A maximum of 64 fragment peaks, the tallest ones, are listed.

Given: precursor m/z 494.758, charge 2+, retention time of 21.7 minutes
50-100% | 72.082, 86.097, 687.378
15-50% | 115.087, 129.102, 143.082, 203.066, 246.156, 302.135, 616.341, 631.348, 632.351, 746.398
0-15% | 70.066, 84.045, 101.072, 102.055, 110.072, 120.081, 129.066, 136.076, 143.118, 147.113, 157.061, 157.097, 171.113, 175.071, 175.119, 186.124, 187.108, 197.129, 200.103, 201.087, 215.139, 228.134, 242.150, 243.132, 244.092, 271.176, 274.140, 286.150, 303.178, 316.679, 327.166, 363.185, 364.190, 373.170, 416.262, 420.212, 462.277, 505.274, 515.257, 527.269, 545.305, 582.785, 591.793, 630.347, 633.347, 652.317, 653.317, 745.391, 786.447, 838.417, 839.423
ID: SDVAAEIQR - very high, 99%
Mods: none
Chemical formula: C40H69N13O16
Share of listed intensity explained: 58%
Cleavages seen: 7 of 8
Taxon: Paracoccus denitrificans
Residues whose order the peaks leave open: S1-D2
Fragment annotation: 175.119 -> y1, 303.178 -> y2, 416.262 -> y3, 545.305 -> y4, 616.341 -> y5, 687.378 -> y6, 786.447 -> y7, 203.066 -> b2, 302.135 -> b3, 373.170 -> b4, 286.150 -> y2-NH3, 175.071 -> a2, 274.140 -> a3, 143.118 -> VA-CO internal, 171.113 -> VA internal, 201.087 -> AE internal, 215.139 -> EI-CO internal, 242.150 -> IQ internal, 243.132 -> EI internal, 72.082 -> immonium V, 84.045 -> immonium E-H2O, 86.097 -> immonium L/I, 101.072 -> immonium Q, 102.055 -> immonium E
Probable co-eluting peptide: AAGVENVSVHPGDAR [z=3] - 143.082 -> b2, 200.103 -> b3, 246.156 -> y2, 515.257 -> y5, 652.317 -> y6, 838.417 -> y8

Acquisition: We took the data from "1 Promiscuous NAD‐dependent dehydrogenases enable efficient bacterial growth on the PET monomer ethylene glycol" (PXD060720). Sample species: Paracoccus denitrificans SD1. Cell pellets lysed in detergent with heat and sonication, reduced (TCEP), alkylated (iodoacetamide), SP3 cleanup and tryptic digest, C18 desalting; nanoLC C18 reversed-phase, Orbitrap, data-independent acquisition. Sample details: material: cells. Peptides were generated by digestion with trypsin. Acquired on Orbitrap Exploris 480 with HCD.